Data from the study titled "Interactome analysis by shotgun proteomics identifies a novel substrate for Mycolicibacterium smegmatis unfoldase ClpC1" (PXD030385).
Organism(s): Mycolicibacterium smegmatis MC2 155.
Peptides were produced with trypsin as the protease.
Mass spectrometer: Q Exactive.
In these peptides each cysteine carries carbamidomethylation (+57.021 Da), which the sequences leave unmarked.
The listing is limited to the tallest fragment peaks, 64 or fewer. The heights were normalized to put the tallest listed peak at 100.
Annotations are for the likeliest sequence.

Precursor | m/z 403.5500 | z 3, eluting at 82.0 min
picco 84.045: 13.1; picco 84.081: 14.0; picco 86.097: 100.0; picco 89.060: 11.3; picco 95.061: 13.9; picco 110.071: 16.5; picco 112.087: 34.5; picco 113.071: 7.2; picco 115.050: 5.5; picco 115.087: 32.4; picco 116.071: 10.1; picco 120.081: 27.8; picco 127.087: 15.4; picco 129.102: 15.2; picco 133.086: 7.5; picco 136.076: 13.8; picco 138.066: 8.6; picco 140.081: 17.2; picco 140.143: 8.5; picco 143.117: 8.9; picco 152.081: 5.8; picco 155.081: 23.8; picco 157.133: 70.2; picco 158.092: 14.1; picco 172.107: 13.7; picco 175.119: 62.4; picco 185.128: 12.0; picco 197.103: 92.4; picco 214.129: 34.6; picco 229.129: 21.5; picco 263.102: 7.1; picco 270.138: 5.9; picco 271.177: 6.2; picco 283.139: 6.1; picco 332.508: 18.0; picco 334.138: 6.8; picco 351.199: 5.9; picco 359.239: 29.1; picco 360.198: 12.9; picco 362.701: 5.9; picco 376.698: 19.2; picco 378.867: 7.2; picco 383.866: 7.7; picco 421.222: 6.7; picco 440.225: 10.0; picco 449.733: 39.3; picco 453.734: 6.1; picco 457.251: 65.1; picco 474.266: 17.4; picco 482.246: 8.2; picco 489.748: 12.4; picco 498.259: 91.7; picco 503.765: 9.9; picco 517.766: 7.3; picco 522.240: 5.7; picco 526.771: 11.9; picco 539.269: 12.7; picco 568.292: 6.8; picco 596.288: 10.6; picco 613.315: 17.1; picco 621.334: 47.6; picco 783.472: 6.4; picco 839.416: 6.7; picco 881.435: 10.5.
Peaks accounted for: y1 at 175.119, y3 at 360.198, y4 at 457.251, y4++ at 229.129, y9++ at 421.222, y10++ at 449.733, y11++ at 498.259, y11+++ at 332.508, b2 at 214.129, b6 at 482.246, b7 at 539.269, b7++ at 270.138, b8 at 596.288, b9++ at 376.698, b11++ at 453.734, b12++ at 517.766, y1-NH3 at 158.092, y4-NH3 at 440.225, y10-NH3 at 881.435, y11-NH3++ at 489.748, b2-NH3 at 197.103, b7-NH3 at 522.240, a8 at 568.292, internal-GG at 115.050, internal-PG-CO at 127.087, internal-PG at 155.081, internal-PGQ at 283.139, immonium Q-NH3 at 84.045, immonium R-NH3 at 112.087
Proposed peptides:
1) GRPGGGGGRPGQR [99%]
Modified residues: none | Theoretical neutral mass: 1207.6282 Da | Precursor mass error: -0.1 ppm | Intensity explained: 53% | Bonds covered: 10 of 12 | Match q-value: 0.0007 | Taxon: Mycolicibacterium smegmatis | Measured neutral mass: 1207.628 Da